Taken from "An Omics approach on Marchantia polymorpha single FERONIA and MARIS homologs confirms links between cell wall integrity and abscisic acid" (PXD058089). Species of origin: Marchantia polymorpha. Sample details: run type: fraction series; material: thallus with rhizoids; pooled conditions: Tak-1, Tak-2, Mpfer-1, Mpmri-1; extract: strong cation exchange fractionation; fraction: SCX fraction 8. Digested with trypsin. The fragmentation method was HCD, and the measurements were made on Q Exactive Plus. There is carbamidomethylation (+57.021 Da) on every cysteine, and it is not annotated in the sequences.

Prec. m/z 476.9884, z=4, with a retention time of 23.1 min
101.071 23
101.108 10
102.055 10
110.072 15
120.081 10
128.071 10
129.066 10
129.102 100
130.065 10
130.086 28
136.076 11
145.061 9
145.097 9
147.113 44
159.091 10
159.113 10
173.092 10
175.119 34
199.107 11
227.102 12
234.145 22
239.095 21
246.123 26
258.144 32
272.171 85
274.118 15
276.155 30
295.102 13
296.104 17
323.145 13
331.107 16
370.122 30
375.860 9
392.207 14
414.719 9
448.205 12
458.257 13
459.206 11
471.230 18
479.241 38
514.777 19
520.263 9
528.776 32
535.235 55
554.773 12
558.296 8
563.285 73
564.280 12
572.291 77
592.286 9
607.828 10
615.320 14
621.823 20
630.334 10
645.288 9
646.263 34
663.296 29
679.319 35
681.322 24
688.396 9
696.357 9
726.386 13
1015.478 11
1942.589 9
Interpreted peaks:
129.102 → y_1-H2O
572.291 → b_11 2+
563.285 → b_11-H2O 2+
535.235 → y_5
147.113 → y_1
479.241 → b_9 2+
646.263 → y_6-NH3
528.776 → b_10 2+
258.144 → y_2-H2O
276.155 → y_2
663.296 → y_6
130.086 → y_1-NH3
101.071 → imm(Q)
621.823 → b_12 2+
323.145 → y_6-H2O 2+
448.205 → y_4
101.108 → a_1
102.055 → imm(E)
520.263 → b_10-NH3 2+
145.061 → internal SG
645.288 → y_6-H2O
414.719 → b_8 2+
Leading candidate: KTNGGVRDEVSVQSGDEK
Estimated probability: 0.99
Modifications: none
Precursor mass error: +0.5 ppm
Matched intensity: 51%
Cleavages seen: 9 of 17
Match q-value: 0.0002
Protein: ATP-dependent 6-phosphofructokinase (PFK, A0A176W1R0)
Species: Marchantia polymorpha
Stretches of unproven order: K1-D8, G15-D16